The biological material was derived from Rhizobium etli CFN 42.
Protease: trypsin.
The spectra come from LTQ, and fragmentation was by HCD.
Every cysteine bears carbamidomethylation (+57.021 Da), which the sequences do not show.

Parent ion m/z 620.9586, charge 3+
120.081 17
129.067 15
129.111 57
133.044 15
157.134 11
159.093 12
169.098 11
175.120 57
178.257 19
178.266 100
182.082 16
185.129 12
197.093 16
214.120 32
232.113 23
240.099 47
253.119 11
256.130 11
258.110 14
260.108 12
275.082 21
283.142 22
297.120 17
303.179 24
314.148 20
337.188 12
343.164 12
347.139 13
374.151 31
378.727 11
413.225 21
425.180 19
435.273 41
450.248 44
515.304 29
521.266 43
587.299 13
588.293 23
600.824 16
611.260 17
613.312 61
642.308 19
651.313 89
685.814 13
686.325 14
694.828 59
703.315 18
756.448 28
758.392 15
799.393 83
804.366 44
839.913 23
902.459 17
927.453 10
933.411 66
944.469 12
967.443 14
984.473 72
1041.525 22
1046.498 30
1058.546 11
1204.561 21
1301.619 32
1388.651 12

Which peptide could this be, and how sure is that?
VNCVSPGTIETDFHER
Conf.: 99%

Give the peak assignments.
ion	m/z
y11 2+	651.313
y7	933.411
y12 2+	694.828
y1	175.120
y6	804.366
y11	1301.619
b2	214.120
b3	374.151
y8	1046.498
y4	588.293
y10	1204.561
y11-H2O 2+	642.308
y5	703.315
immonium F	120.081
b2-NH3	197.093
immonium C(cam)	133.044
internal CVS	347.139
y12	1388.651
internal SPGT	343.164
internal PGT	256.130

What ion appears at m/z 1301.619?
The signal at m/z 1301.619 corresponds to y11, namely the last 11 residues (PGTIETDFHER), charge 1+.